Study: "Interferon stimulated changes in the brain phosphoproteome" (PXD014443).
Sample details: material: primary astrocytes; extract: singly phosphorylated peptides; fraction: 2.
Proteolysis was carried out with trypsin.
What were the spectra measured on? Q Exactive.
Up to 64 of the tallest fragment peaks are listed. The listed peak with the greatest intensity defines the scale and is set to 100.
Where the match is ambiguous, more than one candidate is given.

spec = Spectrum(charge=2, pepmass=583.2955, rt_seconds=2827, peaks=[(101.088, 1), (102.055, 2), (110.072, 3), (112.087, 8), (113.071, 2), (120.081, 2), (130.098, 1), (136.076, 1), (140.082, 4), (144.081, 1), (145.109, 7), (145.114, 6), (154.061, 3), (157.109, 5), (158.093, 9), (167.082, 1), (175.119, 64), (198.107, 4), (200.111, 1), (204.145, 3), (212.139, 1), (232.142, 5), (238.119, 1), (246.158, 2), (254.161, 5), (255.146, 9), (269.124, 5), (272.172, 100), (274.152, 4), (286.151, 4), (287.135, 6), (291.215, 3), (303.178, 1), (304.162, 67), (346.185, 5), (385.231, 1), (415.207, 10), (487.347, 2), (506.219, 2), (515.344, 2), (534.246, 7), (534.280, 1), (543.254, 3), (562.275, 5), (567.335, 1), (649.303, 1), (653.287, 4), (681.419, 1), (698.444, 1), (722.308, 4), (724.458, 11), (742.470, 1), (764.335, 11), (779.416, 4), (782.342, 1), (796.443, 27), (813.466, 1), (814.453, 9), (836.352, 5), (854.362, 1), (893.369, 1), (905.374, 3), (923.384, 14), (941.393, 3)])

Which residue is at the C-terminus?
R, that is, arginine.

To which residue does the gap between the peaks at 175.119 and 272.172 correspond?
They sit 97.053 apart, and that matches proline (P) (residue mass 97.053).

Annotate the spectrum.
y1 +R (175.119) | y2 +P (272.172) | y6 (764.335) | b3 +[iTRAQ4plex]-RTL (515.344) | y1-H2O (157.109) | y1-NH3 (158.093) | y2-H2O (254.161) | y2-NH3 (255.146) | b2-NH3 (385.231) | b5-H3PO4 (681.419) | b6-H3PO4 (796.443) | a3 (487.347) | imm. R-NH3 (112.087) | tag ion (145.109)

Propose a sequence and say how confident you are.
[iTRAQ4plex]-RTLS[Phospho]PDPR
Probability correct: 95%